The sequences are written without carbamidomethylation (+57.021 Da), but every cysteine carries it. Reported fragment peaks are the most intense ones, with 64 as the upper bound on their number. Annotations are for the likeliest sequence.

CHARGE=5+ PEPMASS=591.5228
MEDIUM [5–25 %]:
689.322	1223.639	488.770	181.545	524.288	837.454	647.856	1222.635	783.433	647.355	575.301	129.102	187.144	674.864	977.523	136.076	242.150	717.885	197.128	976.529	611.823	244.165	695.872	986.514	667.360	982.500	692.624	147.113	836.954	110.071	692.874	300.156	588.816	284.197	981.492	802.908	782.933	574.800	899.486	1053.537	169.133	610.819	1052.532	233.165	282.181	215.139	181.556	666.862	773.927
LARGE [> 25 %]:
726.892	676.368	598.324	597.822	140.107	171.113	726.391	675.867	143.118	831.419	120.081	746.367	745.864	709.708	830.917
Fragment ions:
110.071	Imm-H
120.081	Imm-F
129.102	y1-H2O
143.118	a2
147.113	y1
171.113	b2
242.150	b3
488.770	y9 2+
524.288	y10 2+
588.816	y11-H2O 2+
597.822	y11 2+
598.324	y11 2+ isotope
647.355	y12 2+
647.856	y12 2+ isotope
666.862	y13-H2O 2+
667.360	y13-NH3 2+
675.867	y13 2+
676.368	y13 2+ isotope
726.391	y14 2+
726.892	y14 2+ isotope
773.927	y15-H2O 2+
782.933	y15 2+
783.433	y15 2+ isotope
976.529	y9
Rank 1: VAAPK[+56.0262]HWMLDK[+56.0262]LTGVFAPRPSTGPHK [speculative, 35%]; else none of these [fair, 65%]
Neutral mass: 2952.578 Da

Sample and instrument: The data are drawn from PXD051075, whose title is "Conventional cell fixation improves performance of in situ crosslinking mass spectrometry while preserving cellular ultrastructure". Species in the dataset: Escherichia coli and Homo sapiens. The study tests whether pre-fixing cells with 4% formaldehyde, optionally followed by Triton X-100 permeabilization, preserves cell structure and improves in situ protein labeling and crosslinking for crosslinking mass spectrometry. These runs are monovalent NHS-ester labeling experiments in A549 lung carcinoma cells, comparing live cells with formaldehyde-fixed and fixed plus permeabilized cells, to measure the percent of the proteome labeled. Conditions of this sample: strain: A549; material: cells; treatment: 4% formaldehyde fixation; dose: 1 mM labeling reagent; time: 30 min labeling; medium: Ham's F-12K with 10% FBS. Protease for the digest: trypsin. MS/MS on Orbitrap Eclipse, fragmentation by HCD.